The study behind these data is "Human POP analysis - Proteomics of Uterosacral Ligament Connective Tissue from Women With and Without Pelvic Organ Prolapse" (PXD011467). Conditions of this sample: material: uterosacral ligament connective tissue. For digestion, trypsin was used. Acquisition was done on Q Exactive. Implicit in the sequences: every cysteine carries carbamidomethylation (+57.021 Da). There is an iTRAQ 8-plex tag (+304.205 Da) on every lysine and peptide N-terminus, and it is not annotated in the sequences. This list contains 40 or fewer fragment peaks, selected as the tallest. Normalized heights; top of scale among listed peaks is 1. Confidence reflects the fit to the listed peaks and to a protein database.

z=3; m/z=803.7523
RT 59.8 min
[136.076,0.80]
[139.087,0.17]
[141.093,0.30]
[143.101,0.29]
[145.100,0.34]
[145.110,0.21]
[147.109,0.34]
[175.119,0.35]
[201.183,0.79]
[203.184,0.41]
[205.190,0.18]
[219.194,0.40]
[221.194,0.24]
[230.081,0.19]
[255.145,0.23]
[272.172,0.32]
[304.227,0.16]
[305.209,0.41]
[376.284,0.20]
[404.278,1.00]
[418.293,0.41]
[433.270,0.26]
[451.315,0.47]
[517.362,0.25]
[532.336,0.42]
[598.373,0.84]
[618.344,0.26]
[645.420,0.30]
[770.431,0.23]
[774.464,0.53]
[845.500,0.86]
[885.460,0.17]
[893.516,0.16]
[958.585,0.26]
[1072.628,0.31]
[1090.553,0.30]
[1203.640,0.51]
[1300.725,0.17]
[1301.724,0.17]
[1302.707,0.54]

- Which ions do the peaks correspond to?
    451.32 y1 +K
  770.43 y4 +GDF
  885.46 y5 +D
  418.29 b1 +L
  532.34 b2 +N
  645.42 b3 +L
  774.46 b4 +E
  845.50 b5 +A
  958.59 b6 +I
  1072.63 b7 +N
  136.08 immonium Y
  305.21 intact tag

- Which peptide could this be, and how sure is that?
  #1 LNLEAINYM(ox)AADGDFK (prob. 99%)

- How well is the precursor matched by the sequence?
  Calc. m/z 803.7575, error -6.5 ppm.

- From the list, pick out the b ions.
  b1, b2, b3, b4, b5, b6 and b7.

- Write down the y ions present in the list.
  y1, y4 and y5.